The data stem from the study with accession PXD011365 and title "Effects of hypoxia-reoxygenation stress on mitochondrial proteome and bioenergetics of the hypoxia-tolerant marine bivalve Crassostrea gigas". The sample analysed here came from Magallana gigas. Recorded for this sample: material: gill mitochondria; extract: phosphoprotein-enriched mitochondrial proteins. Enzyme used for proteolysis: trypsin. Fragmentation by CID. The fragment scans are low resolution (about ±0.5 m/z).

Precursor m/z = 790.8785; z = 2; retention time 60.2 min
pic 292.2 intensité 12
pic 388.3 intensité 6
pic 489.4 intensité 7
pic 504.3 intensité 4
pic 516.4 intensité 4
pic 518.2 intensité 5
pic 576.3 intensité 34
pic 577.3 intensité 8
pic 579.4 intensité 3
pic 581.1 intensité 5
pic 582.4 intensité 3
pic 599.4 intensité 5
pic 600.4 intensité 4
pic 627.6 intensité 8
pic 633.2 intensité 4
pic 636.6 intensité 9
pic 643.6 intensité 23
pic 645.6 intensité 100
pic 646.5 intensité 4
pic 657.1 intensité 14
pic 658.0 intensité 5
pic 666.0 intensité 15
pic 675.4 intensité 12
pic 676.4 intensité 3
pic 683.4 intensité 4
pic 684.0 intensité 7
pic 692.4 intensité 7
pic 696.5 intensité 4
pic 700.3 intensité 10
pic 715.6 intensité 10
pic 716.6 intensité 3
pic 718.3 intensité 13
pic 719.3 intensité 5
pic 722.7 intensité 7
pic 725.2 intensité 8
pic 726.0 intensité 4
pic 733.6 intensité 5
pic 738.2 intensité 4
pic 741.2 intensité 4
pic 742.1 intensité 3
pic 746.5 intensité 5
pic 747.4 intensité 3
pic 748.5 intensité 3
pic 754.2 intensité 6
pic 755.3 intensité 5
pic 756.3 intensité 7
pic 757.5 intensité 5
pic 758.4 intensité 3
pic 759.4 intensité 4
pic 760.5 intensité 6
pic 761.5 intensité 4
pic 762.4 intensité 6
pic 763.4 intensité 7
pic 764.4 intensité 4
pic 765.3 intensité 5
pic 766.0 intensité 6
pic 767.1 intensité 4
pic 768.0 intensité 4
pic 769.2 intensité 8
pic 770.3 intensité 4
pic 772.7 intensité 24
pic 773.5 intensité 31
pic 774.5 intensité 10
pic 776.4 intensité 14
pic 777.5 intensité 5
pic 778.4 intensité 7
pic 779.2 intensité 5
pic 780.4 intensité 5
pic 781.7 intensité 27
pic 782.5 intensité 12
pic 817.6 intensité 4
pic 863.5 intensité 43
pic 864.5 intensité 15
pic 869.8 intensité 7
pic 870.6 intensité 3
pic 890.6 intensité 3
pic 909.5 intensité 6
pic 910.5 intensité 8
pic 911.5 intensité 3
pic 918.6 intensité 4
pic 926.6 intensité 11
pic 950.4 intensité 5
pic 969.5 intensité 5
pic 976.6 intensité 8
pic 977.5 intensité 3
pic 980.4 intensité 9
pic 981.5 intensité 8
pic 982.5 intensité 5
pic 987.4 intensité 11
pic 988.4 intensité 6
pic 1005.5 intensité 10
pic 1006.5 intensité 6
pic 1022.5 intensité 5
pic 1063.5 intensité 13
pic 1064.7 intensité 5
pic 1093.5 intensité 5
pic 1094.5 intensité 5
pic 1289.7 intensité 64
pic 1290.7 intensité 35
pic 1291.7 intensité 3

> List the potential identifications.
1. MC[Carbamidomethyl]PESISTVSTVNR, probability 90%

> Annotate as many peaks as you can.
645.6 -> y12++, 1289.7 -> y12+, 863.5 -> y8+, 1290.7 -> y12+ isotope, 576.3 -> y5+, 781.7 -> p-H2O++, 864.5 -> y8+ isotope, 776.4 -> y7+, 718.3 -> b6+, 1063.5 -> y10+, 292.2 -> b2+, 675.4 -> y6+, 987.4 -> b9-H2O+, 700.3 -> b6-H2O+, 1005.5 -> b9+, 636.6 -> y12-H2O++, 577.3 -> y5+ isotope, 976.6 -> y9+, 489.4 -> y4+, 1006.5 -> b9+ isotope, 388.3 -> y3+, 988.4 -> b9-H2O+ isotope, 1064.7 -> y10+ isotope, 518.2 -> b4+, 777.5 -> y7+ isotope, 719.3 -> b6+ isotope, 676.4 -> y6+ isotope

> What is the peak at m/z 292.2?
The ion observed at m/z 292.2 is b2+. It represents the first 2 residues (MC), charge 1+.